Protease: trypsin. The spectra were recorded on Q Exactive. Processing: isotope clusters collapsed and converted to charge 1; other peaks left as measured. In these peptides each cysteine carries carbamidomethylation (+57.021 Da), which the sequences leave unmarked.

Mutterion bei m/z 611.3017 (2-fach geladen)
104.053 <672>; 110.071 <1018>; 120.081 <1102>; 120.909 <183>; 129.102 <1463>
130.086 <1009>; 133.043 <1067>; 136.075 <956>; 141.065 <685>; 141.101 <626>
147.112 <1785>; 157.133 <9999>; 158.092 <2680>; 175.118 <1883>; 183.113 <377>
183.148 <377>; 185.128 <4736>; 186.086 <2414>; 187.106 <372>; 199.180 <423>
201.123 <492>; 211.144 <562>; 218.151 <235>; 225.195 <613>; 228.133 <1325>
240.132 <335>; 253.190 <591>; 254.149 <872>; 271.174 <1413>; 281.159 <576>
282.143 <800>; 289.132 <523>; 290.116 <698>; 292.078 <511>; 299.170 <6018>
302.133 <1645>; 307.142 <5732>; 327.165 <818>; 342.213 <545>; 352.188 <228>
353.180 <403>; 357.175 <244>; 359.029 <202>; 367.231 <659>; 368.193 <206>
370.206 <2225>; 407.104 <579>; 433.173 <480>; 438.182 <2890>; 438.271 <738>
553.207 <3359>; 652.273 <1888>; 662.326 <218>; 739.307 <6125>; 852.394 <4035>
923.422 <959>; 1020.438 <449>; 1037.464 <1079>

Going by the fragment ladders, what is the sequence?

For the precursor at m/z 611.3017 in charge state 2+, the neutral mass is 1220.589 Da.

Reading the y ions from the C-terminus, with water plus a proton (19.018) as the start:
y1 147.112: +128.094 = K
y2 307.142: +160.030 = C(+57.02)
y3 438.182: +131.040 = M
y4 553.207: +115.025 = D
y5 652.273: +99.066 = V
y6 739.307: +87.034 = S
y7 852.394: +113.087 = L/I
y8 923.422: +71.028 = A
y9 1037.464: +114.042 = N
Between the last y ion and the whole peptide (MH+): 184.13 = a gap that could be A + L/I

b series, N-terminal residue first, counted from a proton (1.007):
b2 185.128: +184.121 = a gap that could be A + L/I
b3 299.170: +114.042 = N
b4 370.206: +71.036 = A

Partial sequence: [gap 184.121]NALSVDMCK. Mass does not tell L from I, so L stands for either.

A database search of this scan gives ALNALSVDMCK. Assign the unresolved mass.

184.121 Da is AL, whose residues add up to 184.121.
The whole peptide comes to 1220.589 Da, against 1220.589 measured.

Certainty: 99%
Annotation:
104.053 → immonium M
129.102 → y1-H2O
130.086 → y1-NH3
133.043 → immonium C(cam)
147.112 → y1
157.133 → a2
158.092 → int. NA-CO
183.113 → int. LS-H2O
185.128 → b2
186.086 → int. NA
187.106 → int. SV
201.123 → int. LS
228.133 → int. LN
271.174 → a3
281.159 → b3-H2O
282.143 → b3-NH3
289.132 → y2-H2O
290.116 → y2-NH3
292.078 → int. MC
299.170 → b3
302.133 → int. SVD
307.142 → y2
342.213 → a4
353.180 → b4-NH3
370.206 → b4
407.104 → int. DMC
433.173 → int. SVDM
438.182 → y3
553.207 → y4
652.273 → y5
739.307 → y6
852.394 → y7
923.422 → y8
1020.438 → y9-NH3
1037.464 → y9